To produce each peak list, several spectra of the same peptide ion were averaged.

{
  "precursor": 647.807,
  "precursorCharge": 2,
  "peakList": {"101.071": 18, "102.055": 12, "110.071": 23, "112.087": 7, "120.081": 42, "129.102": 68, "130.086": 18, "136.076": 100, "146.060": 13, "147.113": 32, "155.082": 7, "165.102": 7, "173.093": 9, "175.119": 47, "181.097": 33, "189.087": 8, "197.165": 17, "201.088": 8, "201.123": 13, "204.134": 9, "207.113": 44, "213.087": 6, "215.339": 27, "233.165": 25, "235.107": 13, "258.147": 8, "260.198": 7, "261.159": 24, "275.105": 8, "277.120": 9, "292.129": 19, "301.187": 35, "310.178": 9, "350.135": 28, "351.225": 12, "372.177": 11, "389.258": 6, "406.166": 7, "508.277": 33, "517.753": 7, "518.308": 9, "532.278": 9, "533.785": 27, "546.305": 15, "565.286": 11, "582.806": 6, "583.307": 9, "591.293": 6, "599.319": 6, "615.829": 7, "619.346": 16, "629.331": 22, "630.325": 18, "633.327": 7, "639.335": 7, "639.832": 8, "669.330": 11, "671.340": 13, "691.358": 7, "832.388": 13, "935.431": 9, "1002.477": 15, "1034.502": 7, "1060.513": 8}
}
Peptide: SFDIYHEQQK, probability 0.99
PTMs: none; Calculated mass: 1293.5990 Da; Intensity explained: 41%; Species: Escherichia coli
What each peak is:
ion	m/z
Imm-Y	136.076
y1-H2O	129.102
a2	207.113
Imm-F	120.081
y1	147.113
b3	350.135
Imm-H	110.071
y1-NH3	130.086
Imm-Q	101.071
y6	832.388
b2	235.107
Imm-E	102.055
y5	669.330
y4	532.278
y8	1060.513
y2-NH3	258.147

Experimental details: This one is from Escherichia coli. The fragmentation method was HCD.